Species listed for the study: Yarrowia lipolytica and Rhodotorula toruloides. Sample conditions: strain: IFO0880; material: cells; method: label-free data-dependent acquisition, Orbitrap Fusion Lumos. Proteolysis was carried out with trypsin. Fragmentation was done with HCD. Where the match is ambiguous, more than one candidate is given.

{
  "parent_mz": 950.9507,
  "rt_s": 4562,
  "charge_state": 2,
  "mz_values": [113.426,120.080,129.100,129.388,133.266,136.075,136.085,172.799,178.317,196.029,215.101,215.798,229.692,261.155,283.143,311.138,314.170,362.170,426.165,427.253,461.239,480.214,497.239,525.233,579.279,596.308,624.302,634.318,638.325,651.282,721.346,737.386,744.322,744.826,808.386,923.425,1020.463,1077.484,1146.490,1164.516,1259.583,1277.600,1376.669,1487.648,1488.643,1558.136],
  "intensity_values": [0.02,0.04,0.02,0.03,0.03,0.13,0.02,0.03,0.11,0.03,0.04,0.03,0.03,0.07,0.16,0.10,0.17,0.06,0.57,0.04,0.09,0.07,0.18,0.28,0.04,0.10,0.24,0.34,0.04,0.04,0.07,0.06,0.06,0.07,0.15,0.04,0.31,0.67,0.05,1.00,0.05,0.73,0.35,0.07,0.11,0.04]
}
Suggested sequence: YFDVVISGPDSSPFEGGK (high, 99%)
Error: -1.2 ppm
Cleavages seen: 11 of 17
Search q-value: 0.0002
Observed mass: 1899.887 Da
What each peak is: y3 (261.155) | y6 (634.318) | y7 (721.346) | y8 (808.386) | y10 (1020.463) | y11 (1077.484) | y12 (1164.516) | y13 (1277.600) | y14 (1376.669) | b2 (311.138) | b3 (426.165) | b4 (525.233) | b5 (624.302) | b6 (737.386) | y13-H2O (1259.583) | a2 (283.143) | a4 (497.239) | a5 (596.308) | int(DV) (215.101) | int(DVV) (314.170) | int(FDV) (362.170) | int(DVVI) (427.253) | int(FDVV) (461.239) | Imm-F (120.080) | Imm-Y (136.075)